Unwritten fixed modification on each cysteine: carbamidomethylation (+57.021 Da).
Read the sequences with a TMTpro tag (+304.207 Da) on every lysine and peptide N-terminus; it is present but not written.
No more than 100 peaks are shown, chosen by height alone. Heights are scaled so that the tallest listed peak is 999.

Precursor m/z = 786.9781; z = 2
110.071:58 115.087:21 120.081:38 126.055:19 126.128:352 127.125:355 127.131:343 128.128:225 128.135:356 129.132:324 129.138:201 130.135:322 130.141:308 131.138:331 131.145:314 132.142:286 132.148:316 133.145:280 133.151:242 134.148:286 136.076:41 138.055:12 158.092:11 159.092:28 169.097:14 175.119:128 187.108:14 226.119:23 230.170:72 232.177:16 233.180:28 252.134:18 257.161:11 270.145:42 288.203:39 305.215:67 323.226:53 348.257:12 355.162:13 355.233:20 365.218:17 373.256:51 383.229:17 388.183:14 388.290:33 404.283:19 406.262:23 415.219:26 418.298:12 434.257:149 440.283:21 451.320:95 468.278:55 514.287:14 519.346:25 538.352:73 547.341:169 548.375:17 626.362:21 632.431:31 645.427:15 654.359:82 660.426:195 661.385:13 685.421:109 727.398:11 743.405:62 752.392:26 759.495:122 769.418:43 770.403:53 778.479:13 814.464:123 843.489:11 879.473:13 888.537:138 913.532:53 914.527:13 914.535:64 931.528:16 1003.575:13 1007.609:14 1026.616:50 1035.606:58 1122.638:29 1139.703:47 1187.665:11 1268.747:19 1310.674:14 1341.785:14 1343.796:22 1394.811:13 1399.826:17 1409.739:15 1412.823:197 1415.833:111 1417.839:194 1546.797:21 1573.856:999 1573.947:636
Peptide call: ELIVEFSK
Match confidence: secure
Alternative assignments: none found
PTMs: only the fixed ones; Formula: C61[13C]14H123N11[15N]4O20; Calculated monoisotopic mass: 1571.9420 Da; Mass error: -0.2 ppm; Explained intensity: 63%; Cleavages seen: 7 of 7; Observed mass: 1571.942 Da; Stretches of unproven order: none
What each peak is:
reporter ion: 128.135
reporter ion: 127.125
reporter ion: 126.128
reporter ion: 127.131
reporter ion: 131.138
reporter ion: 129.132
reporter ion: 130.135
reporter ion: 132.148
reporter ion: 131.145
reporter ion: 130.141
reporter ion: 134.148
reporter ion: 132.142
reporter ion: 133.145
reporter ion: 133.151
reporter ion: 128.128
reporter ion: 129.138
b3: 660.426
b2: 547.341
b1: 434.257
b5: 888.537
y4: 814.464
b4: 759.495
y3: 685.421
y1: 451.320
y2: 538.352
whole tag: 305.215
b6: 1035.606
y5: 913.532
y6: 1026.616
y7: 1139.703
immonium F: 120.081
a3: 632.431
b7: 1122.638
a2: 519.346
a1: 406.262
a6: 1007.609

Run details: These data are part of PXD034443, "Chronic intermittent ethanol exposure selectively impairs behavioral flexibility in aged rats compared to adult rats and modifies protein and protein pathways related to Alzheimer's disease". Species sampled: Rattus norvegicus. The sample: material: hippocampus; time: young adult (8 weeks old at start); tmt mix: ethanol gavage and water gavage rats; fraction: 5. Peptides were produced with trypsin as the protease. The experiment used Q Exactive HF as its mass spectrometer.